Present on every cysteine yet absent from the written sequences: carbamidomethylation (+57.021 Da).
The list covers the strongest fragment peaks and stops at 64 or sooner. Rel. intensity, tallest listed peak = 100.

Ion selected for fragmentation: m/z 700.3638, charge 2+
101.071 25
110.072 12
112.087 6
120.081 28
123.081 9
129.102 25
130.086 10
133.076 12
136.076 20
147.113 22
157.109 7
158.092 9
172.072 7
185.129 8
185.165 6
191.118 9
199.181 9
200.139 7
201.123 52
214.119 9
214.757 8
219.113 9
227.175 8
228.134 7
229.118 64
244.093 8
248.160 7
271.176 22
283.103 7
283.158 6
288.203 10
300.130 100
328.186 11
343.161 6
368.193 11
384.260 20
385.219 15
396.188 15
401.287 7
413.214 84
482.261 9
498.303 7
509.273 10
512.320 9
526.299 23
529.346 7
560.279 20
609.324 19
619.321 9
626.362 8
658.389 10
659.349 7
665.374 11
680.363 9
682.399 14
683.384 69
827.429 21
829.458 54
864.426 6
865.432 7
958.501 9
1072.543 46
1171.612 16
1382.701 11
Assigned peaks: 147.113 (y1 +K), 248.160 (y2 +T), 482.261 (y4 +YA), 619.321 (y5 +H), 829.458 (y7 +PL), 958.501 (y8 +E), 1072.543 (y9 +N), 1171.612 (y10 +V), 229.118 (b2 +DL), 328.186 (b3 +V), 129.102 (y1-H2O), 130.086 (y1-NH3), 201.123 (a2), 343.161 (int VNE), 110.072 (imm H), 136.076 (imm Y)
Interpretation: DLVNEPLHYATK
Probability correct: 99%
Cleavages seen: 8 of 11

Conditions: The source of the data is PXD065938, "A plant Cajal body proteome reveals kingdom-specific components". Sample: Nicotiana benthamiana. The sample: material: leaf; extract: streptavidin-enriched biotinylated proteins; treatment: biotin labelling; method: Q Exactive HF, top7; pooled peak list. The peptides come from proteins digested with trypsin. The software merged each recognised isotope cluster into one peak at charge 1.